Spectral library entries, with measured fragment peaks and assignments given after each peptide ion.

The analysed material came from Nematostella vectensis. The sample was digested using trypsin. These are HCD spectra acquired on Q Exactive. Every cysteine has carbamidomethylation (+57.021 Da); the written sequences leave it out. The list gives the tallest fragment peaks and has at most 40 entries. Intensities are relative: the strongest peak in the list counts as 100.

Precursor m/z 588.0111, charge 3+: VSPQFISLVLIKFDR
129.102 52
159.113 48 a2
171.149 29
173.129 60
175.119 51 y1
183.113 34
187.107 28 b2
187.144 44
201.123 81
203.121 47
211.107 28
226.118 100
228.134 28
229.118 28
231.115 29
233.165 29
241.081 53
312.154 36
322.187 29
340.149 61
360.159 33
362.101 72
373.186 40 internal PQF
437.213 50 y3
525.979 96 y13(3+)
545.836 42 y9(2+)
565.310 86 y4
602.375 28 y10(2+)
635.388 50
675.910 80 y11(2+)
678.395 61 y5
718.424 77
731.425 34 y12-NH3(2+)
736.438 52
739.939 27 y12(2+)
791.477 80 y6
817.492 88
835.500 53
890.543 34 y7
1090.658 64 y9
Reliability: 99%

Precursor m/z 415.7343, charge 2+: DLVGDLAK
72.081 22 immonium V
73.604 5
74.061 5
84.045 5
84.081 5 immonium K-NH3
86.097 55 immonium L/I
110.072 8
120.081 56
129.102 10 y1-H2O
130.086 6 y1-NH3
136.076 12
141.102 3
147.113 14 y1
159.092 4
171.077 3
175.119 2
183.113 7
185.165 3
187.144 3
191.118 26
197.129 4
201.123 100 a2
218.150 10 y2
219.113 3
229.118 25 b2
244.165 3
269.106 3
272.124 6 internal VGD
274.119 3
286.140 6 internal GDL
302.113 8
303.178 3
310.176 9 b3-H2O
331.234 8 y3
357.176 6 internal GDLA
496.253 4
503.282 19 y5
517.310 3
602.351 21 y6
611.281 6
Reliability: 99%

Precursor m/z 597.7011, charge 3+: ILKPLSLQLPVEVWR
129.102 20
136.076 8
147.113 4
159.092 10 immonium W
169.133 15 b3-H2O(2+)
175.119 10 y1
183.149 5 internal PL-CO
197.129 10 internal PV
199.180 17 a2
201.123 7 internal LS
211.143 4 internal PL
227.066 3
227.175 9 b2
242.150 6 internal LQ
244.093 8
326.170 7 internal PVE
357.177 5
361.198 4 y2
391.778 3
393.217 26 y6(2+)
447.294 4 b8(2+)
460.268 8 y3
539.311 7
553.226 3
553.819 4
589.309 21 y4
602.346 17
609.254 4
626.276 5
652.420 6
667.415 12
688.378 13 y5
725.345 12
765.521 8 b7
780.499 10
785.429 100 y6
838.433 5
893.581 15 b8
898.511 11 y7
1026.572 4 y8
Reliability: 99%